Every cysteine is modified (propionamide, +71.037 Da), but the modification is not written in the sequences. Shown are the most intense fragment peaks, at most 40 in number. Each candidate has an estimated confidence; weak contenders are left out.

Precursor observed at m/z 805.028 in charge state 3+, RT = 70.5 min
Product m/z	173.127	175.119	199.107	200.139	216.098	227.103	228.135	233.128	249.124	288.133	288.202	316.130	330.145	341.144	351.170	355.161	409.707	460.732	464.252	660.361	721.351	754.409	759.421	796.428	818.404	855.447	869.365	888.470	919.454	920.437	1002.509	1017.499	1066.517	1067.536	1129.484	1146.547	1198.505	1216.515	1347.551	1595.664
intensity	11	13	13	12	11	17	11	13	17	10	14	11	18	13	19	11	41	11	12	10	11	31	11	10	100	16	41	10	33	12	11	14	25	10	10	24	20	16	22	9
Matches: {"KYEEGFDPYSMFTPEQIM[Oxidation]GK": 0.90}
PTMs: oxidation on M18
Theoretical neutral mass: 2412.0654 Da
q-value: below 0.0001
Protein: Harmonin (USH1C, Q3MHQ0)
Residues: 432-451
Species: Bos taurus
Order not fixed by the main ion series: K1-D7, P8-Y9, E15-Q16, M18-K20
Ions assigned:
199.107: internal TP
227.103: internal PE
249.124: internal FT
351.170: y3
355.161: internal PEQ
409.707: y7 2+
464.252: y4
721.351: y6
754.409: y7-CH4SO
818.404: y7
869.365: b7
919.454: y8
1066.517: y9
1129.484: b9
1198.505: b10-H2O
1216.515: b10
1347.551: b11
1595.664: b13

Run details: Organism: Bos taurus. Conditions of this sample: strain: German Holstein; material: kidney cortex and medulla; medium: total mixed ration, 15% crude protein. Protease used: trypsin. What were the spectra measured on? Q Exactive HF.